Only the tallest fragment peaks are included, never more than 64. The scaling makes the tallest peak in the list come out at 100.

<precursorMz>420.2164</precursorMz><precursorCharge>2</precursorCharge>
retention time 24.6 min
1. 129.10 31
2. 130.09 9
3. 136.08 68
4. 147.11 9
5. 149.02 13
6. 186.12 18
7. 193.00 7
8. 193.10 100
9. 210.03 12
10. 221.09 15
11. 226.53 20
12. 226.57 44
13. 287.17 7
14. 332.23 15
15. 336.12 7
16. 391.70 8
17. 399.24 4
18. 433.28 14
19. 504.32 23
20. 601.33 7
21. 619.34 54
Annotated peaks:
ion	m/z
y1-H2O	129.10
y1-NH3	130.09
imm Y	136.08
y1	147.11
GK internal	186.12
a2	193.10
b2	221.09
TGK internal	287.17
y3	332.23
b3	336.12
y7 2+	391.70
y4	433.28
y5	504.32
y6-H2O	601.33
y6	619.34
Leading candidate: GYDATGKK
Probability: 99%
PTMs: none
Chemical formula: C36H58N10O13
Calculated monoisotopic mass: 838.4185 Da
Error: -0.3 ppm
Bonds covered: 6 of 7
Precursor neutral mass: 838.418 Da
Termini: one end was not made by the enzyme

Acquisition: Sample conditions: organism: Fervidobacterium sp; strain: DSM 21710; genome: CP126500. Proteolysis was carried out with trypsin. Which instrument? Orbitrap Exploris 480.